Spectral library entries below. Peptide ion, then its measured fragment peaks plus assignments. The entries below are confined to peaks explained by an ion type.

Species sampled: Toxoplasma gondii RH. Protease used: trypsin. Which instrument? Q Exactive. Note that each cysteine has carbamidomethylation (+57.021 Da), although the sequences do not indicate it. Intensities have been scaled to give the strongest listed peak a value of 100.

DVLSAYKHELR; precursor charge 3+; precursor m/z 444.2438
    102.055 (9) <immonium E>
    110.072 (15) <immonium H>
    131.082 (6) <internal-SA-CO>
    136.076 (33) <immonium Y>
    158.092 (5) <y1-NH3>
    159.077 (4) <internal-SA>
    173.129 (10) <internal-LS-CO>
    175.119 (31) <y1>
    183.113 (8) <internal-LS-H2O>
    187.108 (100) <a2>
    201.125 (7) <internal-LS>
    215.103 (13) <b2>
    277.657 (5) <y4²⁺>
    288.203 (22) <y2>
    292.167 (7) <internal-YK>
    417.245 (9) <y3>
    423.236 (7) <y6²⁺>
    458.755 (6) <y7²⁺>
    502.270 (18) <y8²⁺>
    554.305 (35) <y4>
    558.814 (9) <y9²⁺>
    682.400 (15) <y5>
    845.468 (8) <y6>
    916.505 (5) <y7>
Match probability: 99%

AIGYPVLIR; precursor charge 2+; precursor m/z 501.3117
    70.065 (47) <immonium P>
    72.081 (100) <immonium V>
    86.097 (93) <immonium L/I>
    112.087 (4) <immonium R-NH3>
    136.076 (47) <immonium Y>
    157.110 (3) <y1-H2O>
    157.134 (76) <a2>
    158.093 (8) <y1-NH3>
    169.134 (6) <internal-PV-CO>
    175.119 (44) <y1>
    185.129 (24) <b2>
    197.129 (10) <internal-PV>
    199.180 (7) <internal-LI-CO>
    227.175 (4) <internal-LI>
    242.150 (18) <b3>
    271.177 (7) <y2-NH3>
    288.202 (5) <y2>
    299.207 (7) <y5²⁺>
    310.214 (8) <internal-PVL>
    384.261 (3) <y3-NH3>
    401.287 (6) <y3>
    580.386 (4) <y5-NH3>
    597.409 (48) <y5>
    817.495 (15) <y7>
Match probability: 99%

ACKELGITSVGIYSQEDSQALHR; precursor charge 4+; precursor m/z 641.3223
    187.109 (5) <internal-SV>
    197.130 (6) <internal-IT-H2O>
    215.140 (6) <internal-IT>
    216.098 (21) <internal-SQ>
    232.076 (21) <b2>
    244.130 (24) <internal-SVG>
    251.103 (21) <internal-YS>
    270.181 (5) <internal-VGI>
    294.169 (6) <y2-H2O>
    312.178 (78) <y2>
    334.178 (15) <internal-GIY>
    345.180 (6) <internal-TSVG>
    421.209 (6) <internal-GIYS>
    425.262 (47) <y3>
    428.248 (18) <internal-KELG>
    460.172 (6) <internal-SQED>
    471.739 (7) <b9-H2O²⁺>
    489.214 (13) <b4>
    496.301 (49) <y4>
    533.260 (18) <y9-H2O²⁺>
    533.754 (18) <y9-NH3²⁺>
    585.779 (40) <y10²⁺>
    602.295 (17) <b5>
    624.360 (24) <y5>
    659.315 (59) <b6>
    667.310 (48) <y11²⁺>
    711.395 (84) <y6>
    752.367 (39) <y13²⁺>
    772.403 (41) <b7>
    826.419 (83) <y7>
    937.448 (12) <y8-H2O>
    942.466 (13) <b9-H2O>
    955.462 (100) <y8>
    1066.495 (21) <y9-NH3>
    1083.526 (43) <y9>
    1153.524 (14) <y10-NH3>
    1170.549 (85) <y10>
    1333.618 (46) <y11>
Match probability: 99%